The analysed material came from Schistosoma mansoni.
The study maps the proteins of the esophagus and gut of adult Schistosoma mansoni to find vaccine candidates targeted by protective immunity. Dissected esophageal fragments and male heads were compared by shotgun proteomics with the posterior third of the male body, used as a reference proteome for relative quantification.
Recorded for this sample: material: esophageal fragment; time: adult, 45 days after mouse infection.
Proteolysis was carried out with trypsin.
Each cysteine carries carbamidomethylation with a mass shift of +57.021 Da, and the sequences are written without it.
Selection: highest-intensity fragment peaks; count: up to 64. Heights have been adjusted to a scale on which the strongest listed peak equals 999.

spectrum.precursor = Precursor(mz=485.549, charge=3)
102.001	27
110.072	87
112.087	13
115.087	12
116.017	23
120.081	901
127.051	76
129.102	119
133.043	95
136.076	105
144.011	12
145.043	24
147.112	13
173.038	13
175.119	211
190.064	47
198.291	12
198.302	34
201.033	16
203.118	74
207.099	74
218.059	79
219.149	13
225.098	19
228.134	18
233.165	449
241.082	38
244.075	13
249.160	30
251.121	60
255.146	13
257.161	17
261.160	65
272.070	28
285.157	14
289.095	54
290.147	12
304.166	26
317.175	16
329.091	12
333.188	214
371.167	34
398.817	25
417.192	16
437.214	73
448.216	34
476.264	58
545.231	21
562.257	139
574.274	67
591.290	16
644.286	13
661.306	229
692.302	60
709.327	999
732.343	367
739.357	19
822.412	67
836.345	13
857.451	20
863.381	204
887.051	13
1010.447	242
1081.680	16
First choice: CGAGVFMASHFDR
ID confidence: 99%
Elemental formula: C62H91N19O18S2
Intensity explained: 47%
Cleavages seen: 10 of 12
Annotated peaks:
110.07  H immonium
112.09  R-NH3 immonium
120.08  F immonium
133.04  a1
175.12  y1
190.06  a2
218.06  b2
225.10  int SH
228.13  int AGV
285.16  int GAGV
289.10  b3
290.15  y2
304.17  int GVF
437.21  y3
574.27  y4
661.31  y5
732.34  y6
863.38  y7
1010.45  y8
Further peaks fit a co-eluting peptide: FIFNDGTR (2+), giving b2 261.16, y3 333.19, y4 448.22, y5 562.26, y6 709.33, y7 822.41